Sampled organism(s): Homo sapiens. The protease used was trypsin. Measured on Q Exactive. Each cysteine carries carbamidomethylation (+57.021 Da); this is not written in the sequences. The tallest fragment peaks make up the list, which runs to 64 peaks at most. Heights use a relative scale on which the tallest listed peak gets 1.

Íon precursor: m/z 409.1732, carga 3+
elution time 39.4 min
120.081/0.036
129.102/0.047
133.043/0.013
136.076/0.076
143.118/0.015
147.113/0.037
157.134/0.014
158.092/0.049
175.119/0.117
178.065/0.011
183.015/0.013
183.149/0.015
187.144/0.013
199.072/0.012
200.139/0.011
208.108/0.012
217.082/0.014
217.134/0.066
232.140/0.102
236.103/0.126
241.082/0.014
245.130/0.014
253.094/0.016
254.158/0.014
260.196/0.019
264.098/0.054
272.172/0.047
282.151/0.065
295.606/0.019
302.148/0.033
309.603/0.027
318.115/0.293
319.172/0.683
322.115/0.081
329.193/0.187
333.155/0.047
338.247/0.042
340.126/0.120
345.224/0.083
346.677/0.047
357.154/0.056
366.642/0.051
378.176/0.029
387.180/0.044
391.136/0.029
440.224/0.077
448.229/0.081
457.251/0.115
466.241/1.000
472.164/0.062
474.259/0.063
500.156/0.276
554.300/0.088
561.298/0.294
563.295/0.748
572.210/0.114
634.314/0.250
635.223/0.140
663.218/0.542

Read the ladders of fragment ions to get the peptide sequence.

The precursor at m/z 409.1732, charge 3+, has a neutral mass of 1224.498 Da.

We read the y series from the C-terminus, starting from water plus a proton (19.018):
y1 175.119: +156.101 = R
y2 232.140: +57.021 = G
y3 319.172: +87.032 = S
y4 466.241: +147.069 = F
y5 563.295: +97.054 = P
Taking the last y ion from MH+ leaves 662.21 = residues left unassigned

Take a proton (1.007) as the start and read the b series from the N-terminus:
b? 340.126: +339.119 = residues left unassigned
b? 500.156: +160.030 = C(+57.02)
b? 663.218: +163.062 = Y

Combined: [339.119 Da]CYPFSGR. These steps give only the mass of each gap.

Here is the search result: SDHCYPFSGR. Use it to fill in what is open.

339.119 Da is SDH, whose residues add up to 339.118.
Peptide mass: 1224.498 Da (calculated).

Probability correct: 99%
Identified fragments: y1 = 175.12, y2 = 232.14, y3 = 319.17, y4 = 466.24, y5 = 563.30, y5++ = 282.15, b3 = 340.13, b4 = 500.16, b5 = 663.22, y1-NH3 = 158.09, y3-NH3 = 302.15, y4-H2O = 448.23, b3-H2O = 322.12, a4 = 472.16, a5 = 635.22, internal-PF-CO = 217.13, internal-PF = 245.13, internal-DH = 253.09, imm. F = 120.08, imm. C(cam) = 133.04, imm. Y = 136.08